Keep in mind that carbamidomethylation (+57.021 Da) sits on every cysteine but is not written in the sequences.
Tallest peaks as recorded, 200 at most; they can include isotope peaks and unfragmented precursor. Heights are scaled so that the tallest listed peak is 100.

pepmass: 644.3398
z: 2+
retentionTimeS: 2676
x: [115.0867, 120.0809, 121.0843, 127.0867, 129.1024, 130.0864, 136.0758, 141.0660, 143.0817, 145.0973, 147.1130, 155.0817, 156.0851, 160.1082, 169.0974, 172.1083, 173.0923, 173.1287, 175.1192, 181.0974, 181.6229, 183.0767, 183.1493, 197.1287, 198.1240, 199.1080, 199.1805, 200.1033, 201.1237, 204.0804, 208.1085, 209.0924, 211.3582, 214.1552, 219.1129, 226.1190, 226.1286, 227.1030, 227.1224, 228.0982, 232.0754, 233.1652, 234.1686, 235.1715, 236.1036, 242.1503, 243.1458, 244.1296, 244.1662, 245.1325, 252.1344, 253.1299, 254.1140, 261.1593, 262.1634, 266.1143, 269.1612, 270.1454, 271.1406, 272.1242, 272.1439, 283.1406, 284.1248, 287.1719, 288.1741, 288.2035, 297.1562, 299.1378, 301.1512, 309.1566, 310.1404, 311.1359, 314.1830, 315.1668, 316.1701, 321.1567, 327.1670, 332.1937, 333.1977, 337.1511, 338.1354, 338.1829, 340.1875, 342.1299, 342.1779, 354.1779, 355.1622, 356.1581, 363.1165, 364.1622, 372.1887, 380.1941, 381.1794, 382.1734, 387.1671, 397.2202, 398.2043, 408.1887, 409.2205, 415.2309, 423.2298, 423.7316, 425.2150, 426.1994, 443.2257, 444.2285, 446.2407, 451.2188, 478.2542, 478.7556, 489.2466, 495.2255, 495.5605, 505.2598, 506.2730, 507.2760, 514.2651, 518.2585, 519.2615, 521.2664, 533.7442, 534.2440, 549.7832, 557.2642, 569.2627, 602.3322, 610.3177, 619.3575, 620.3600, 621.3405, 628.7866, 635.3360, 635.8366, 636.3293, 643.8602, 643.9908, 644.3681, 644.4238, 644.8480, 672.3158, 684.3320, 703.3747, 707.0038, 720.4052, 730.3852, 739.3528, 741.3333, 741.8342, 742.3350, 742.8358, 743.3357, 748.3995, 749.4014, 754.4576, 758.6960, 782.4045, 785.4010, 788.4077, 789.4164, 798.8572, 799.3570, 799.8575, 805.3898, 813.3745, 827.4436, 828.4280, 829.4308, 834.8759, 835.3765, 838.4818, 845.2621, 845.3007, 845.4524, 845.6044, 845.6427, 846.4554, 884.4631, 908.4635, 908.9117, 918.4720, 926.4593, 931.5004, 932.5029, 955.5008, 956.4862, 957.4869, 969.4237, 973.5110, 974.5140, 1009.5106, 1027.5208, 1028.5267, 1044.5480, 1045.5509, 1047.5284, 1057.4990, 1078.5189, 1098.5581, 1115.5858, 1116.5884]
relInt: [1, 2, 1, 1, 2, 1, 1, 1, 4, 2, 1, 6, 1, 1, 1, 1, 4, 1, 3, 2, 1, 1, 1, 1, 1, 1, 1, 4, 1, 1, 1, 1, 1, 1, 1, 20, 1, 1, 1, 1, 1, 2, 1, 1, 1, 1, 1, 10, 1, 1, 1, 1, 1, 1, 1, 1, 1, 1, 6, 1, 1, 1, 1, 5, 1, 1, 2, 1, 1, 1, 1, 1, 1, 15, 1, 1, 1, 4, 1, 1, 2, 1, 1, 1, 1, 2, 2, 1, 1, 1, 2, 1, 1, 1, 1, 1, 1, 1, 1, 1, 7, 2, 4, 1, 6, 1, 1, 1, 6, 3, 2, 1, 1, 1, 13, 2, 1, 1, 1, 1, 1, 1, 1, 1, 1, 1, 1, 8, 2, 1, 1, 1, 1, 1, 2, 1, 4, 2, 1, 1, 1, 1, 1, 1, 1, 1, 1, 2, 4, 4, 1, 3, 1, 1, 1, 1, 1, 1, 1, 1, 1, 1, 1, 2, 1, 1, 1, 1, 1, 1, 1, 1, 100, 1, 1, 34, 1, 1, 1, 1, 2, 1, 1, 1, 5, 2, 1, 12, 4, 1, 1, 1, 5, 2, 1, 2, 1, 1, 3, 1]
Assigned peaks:
115.0867 → int AA-CO
136.0758 → Y immonium
143.0817 → int AA
145.0973 → a2
155.0817 → b2-H2O
156.0851 → b2-H2O isotope
169.0974 → int PA
172.1083 → int AQ-CO
173.0923 → b2
175.1192 → y1
199.1080 → int PE-CO
200.1033 → int AQ
209.0924 → int PE-H2O
226.1190 → b3-H2O
227.1030 → int PE
227.1224 → b3-H2O isotope
244.1296 → b3
245.1325 → b3 isotope
271.1406 → int AAQ
272.1439 → int AAQ isotope
287.1719 → a4
288.1741 → a4 isotope
297.1562 → b4-H2O
315.1668 → b4
316.1701 → b4 isotope
321.1567 → y2-NH3
337.1511 → int QPE-H2O
338.1829 → y2
340.1875 → int PEL
355.1622 → int QPE
372.1887 → int TAAQ
409.2205 → y3
415.2309 → a5
423.2298 → y7++
423.7316 → y7++ isotope
425.2150 → b5-H2O
426.1994 → b5-NH3
443.2257 → b5
444.2285 → b5 isotope
478.2542 → y8-H2O++
478.7556 → y8-H2O++ isotope
489.2466 → y4-NH3
506.2730 → y4
507.2760 → y4 isotope
514.2651 → y9-NH3++
549.7832 → y10-NH3++
602.3322 → y5-NH3
619.3575 → y5
620.3600 → y5 isotope
635.3360 → parent-H2O++
730.3852 → y6-H2O
748.3995 → y6
749.4014 → y6 isotope
782.4045 → b8
827.4436 → y7-H2O
828.4280 → y7-NH3
829.4308 → y7-NH3 isotope
845.4524 → y7
846.4554 → y7 isotope
955.5008 → y8-H2O
956.4862 → y8-NH3
957.4869 → y8-NH3 isotope
973.5110 → y8
974.5140 → y8 isotope
1027.5208 → y9-NH3
1028.5267 → y9-NH3 isotope
1044.5480 → y9
1045.5509 → y9 isotope
1098.5581 → y10-NH3
1115.5858 → y10
1116.5884 → y10 isotope
First choice: ATAAQPELPAYR (99%)
PTMs: none | Calculated monoisotopic mass: 1286.6619 Da | Matched intensity: 77% | Bond coverage: 10 of 11 | Neutral mass: 1286.665 Da | Residues the ladder does not order: A1-T2
Likely interfering peptide: QLYVLGHEAMK/2 at m/z 644.84, with y1 147.1130, b2 242.1503, y6 672.3158, y7 785.4010, y8 884.4631, y9 1047.5284

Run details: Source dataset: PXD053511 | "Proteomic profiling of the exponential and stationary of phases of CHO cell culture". The sample under study is from Cricetulus griseus. Sample details: strain: CHO-K1GS (non-antibody producing); material: cell pellet; medium: CD FortiCHO with 4 mM L-glutamine; treatment: cycloheximide before harvest; dose: 100 µg/ml for 5 min; time: 96 h (exponential phase). Cleavage enzyme: trypsin. Acquisition: HCD on Orbitrap Eclipse.